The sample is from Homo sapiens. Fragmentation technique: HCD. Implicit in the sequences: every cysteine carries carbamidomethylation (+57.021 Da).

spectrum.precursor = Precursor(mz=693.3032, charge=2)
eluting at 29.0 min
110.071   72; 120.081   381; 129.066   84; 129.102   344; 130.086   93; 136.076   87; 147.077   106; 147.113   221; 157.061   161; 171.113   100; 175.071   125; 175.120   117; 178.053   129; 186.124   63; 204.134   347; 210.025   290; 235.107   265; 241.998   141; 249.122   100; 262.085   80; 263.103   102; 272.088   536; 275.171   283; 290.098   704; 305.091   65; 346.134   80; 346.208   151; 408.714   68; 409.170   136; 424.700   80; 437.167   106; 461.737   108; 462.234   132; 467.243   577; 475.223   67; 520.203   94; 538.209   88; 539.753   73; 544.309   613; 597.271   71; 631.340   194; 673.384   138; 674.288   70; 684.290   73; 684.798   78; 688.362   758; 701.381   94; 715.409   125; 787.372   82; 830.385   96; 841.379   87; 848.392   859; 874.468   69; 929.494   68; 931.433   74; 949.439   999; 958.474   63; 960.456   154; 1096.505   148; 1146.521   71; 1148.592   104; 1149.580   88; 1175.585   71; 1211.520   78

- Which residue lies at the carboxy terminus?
  K, that is, lysine.

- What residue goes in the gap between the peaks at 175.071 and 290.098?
  A residue mass of 115.027, that of aspartate (D), matches the observed gap of 115.027.

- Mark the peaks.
  147.113: y1, 204.134: y2, 275.171: y3, 346.208: y4, 544.309: y6, 631.340: y7, 688.362: y8, 848.392: y9, 424.700: y9 2+, 949.439: y10, 475.223: y10 2+, 1096.505: y11, 175.071: b2, 290.098: b3, 437.167: b4, 538.209: b5, 129.102: y1-H2O, 130.086: y1-NH3, 186.124: y2-H2O, 830.385: y9-H2O, 931.433: y10-H2O, 539.753: y11-H2O 2+, 597.271: y12-H2O 2+, 157.061: b2-H2O, 272.088: b3-H2O, 520.203: b5-H2O, 147.077: a2, 409.170: a4, 129.066: int AG, 235.107: int DF-CO, 249.122: int FT, 262.085: int TC, 263.103: int DF, 305.091: int CGS, 120.081: immonium F

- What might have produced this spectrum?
  SSDFTCGSPTAAGK
Confidence in the match: 0.99